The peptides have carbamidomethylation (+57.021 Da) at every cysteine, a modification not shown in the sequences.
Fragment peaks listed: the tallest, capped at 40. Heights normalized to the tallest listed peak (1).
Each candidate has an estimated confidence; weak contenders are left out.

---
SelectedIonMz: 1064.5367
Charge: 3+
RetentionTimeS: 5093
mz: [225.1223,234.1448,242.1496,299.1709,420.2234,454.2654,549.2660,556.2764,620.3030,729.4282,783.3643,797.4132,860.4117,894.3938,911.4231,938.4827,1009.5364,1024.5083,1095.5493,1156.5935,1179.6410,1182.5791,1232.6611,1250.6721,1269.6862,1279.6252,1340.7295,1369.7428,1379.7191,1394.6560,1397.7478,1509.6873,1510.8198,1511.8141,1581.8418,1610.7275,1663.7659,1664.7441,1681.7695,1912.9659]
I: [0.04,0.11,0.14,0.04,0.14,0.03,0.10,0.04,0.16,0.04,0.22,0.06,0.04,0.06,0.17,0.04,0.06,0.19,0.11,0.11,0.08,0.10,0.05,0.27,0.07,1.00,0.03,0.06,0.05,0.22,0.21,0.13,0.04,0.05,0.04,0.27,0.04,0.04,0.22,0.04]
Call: IQGPDASKPTLAAFLATDDPSALQYAEWSK
Assignment confidence: 0.99
PTMs: none; Formula: C144H219N35O47; Theoretical neutral mass: 3190.5823 Da; Bonds covered: 20 of 29; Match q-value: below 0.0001; Protein match: Methylenetetrahydrofolate dehydrogenase [NAD(+)] (SMACR_00239, A0A8S9A912); Location: 77-106; Precursor neutral mass: 3190.588 Da; Order taken from the database: I1-Q2, P4-K8, P9-A12, S29-K30
Explained peaks:
225.1223: b2-NH3
234.1448: y2
242.1496: b2
299.1709: b3
420.2234: y3
454.2654: internal-PTLAA
549.2660: y4
620.3030: y5
783.3643: y6
797.4132: b8
894.3938: y7-NH3
911.4231: y7
1024.5083: y8
1095.5493: y9
1179.6410: b12
1182.5791: y10
1232.6611: b13-H2O
1250.6721: b13
1279.6252: y11
1369.7428: a14
1379.7191: b14-H2O
1394.6560: y12
1397.7478: b14
1509.6873: y13
1510.8198: b15
1511.8141: b15 iso1
1610.7275: y14
1663.7659: y15-H2O
1664.7441: y15-NH3
1681.7695: y15
1912.9659: b19

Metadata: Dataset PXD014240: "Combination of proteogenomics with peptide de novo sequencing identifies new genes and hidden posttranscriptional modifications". The sample was taken from Sordaria macrospora. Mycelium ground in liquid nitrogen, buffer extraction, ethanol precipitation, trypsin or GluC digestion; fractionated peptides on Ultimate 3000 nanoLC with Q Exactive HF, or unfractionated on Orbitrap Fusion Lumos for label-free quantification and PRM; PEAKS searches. Recorded for this sample: strain: R19027 (wild type); genotype: wild type; genome: PRJNA391581; material: mycelium; time: 7 days; medium: BMM liquid medium; method: trypsin digestion, pH 8. Proteins were digested with trypsin.